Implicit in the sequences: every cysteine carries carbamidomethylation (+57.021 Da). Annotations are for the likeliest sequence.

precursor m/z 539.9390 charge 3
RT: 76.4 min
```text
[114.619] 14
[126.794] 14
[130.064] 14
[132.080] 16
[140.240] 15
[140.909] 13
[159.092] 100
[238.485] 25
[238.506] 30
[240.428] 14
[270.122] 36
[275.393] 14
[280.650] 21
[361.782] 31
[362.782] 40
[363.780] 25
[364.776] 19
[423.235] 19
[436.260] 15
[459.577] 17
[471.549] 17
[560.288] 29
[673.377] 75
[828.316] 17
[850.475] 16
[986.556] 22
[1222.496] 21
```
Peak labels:
m/z 423.235: y3+ +TFR
m/z 560.288: y4+ +H
m/z 280.650: y4++
m/z 673.377: y5+ +L
m/z 436.260: y7++ +VV
m/z 159.092: W immonium
Interpretation: QWWMDVVLHTFR (prob. 90%)
Chemical formula: C77H108N20O17S
Theoretical neutral mass: 1616.7922 Da
Precursor mass error: +1.8 ppm
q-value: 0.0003
Precursor neutral mass: 1616.795 Da
Order taken from the database: Q1-D5, T10-R12

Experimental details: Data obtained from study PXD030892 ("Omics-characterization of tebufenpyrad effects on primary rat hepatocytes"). The sample was taken from Rattus norvegicus. The sample: treatment: vehicle (DMSO); dose: 0 µM (1% DMSO); time: 24 h. Digestion was done with trypsin. The measurements were made on Q Exactive.